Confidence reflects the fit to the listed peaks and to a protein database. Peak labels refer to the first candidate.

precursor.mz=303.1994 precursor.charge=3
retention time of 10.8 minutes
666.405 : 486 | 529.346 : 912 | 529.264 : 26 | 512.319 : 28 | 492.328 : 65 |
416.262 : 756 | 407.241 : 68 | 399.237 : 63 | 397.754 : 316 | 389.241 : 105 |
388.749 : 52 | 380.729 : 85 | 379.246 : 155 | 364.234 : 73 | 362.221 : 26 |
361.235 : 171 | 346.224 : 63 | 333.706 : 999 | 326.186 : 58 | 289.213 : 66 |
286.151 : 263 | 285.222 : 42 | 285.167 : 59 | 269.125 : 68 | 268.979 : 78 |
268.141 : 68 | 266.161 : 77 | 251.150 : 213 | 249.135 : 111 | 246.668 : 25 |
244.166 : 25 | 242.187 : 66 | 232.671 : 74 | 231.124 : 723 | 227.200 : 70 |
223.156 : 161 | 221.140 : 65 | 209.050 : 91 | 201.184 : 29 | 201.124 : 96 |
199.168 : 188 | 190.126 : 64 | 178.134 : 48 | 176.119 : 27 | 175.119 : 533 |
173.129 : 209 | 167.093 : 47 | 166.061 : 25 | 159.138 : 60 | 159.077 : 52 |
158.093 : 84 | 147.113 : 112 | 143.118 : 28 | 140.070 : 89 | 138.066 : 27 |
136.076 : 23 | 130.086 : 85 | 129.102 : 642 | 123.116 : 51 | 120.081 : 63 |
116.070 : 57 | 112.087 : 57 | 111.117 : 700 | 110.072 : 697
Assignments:
175.119 → y1 +R
416.262 → y3 +LQ
529.346 → y4 +L
666.405 → y5 +H
333.706 → y5^2+
397.754 → y6^2+ +K
242.187 → b2 +LK
379.246 → b3 +H
190.126 → b3^2+
492.328 → b4 +L
246.668 → b4^2+
158.093 → y1-NH3
285.167 → y2-H2O
286.151 → y2-NH3
399.237 → y3-NH3
512.319 → y4-NH3
389.241 → y6-NH3^2+
361.235 → b3-H2O
362.221 → b3-NH3
223.156 → internal HL-CO
251.150 → internal HL
266.161 → internal KH
364.234 → internal HLL
110.072 → imm. H
112.087 → imm. R-NH3
Match: LKHLLQR (prob. 99%)
Modified residues: none
Monoisotopic mass: 906.5763 Da
Precursor error: +0.1 ppm
Bonds covered: 5 of 6
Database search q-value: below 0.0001
Measured neutral mass: 906.576 Da
Residues whose order the peaks leave open: L5-Q6

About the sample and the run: The biological source of the sample is Homo sapiens. Sample details: strain: LN308 glioblastoma cell line; material: conditioned medium (secretome); medium: serum-free DMEM; extract: ethanol-precipitated proteins, tryptic digest. Cleavage enzyme: trypsin. Data were collected with HCD fragmentation on Q Exactive.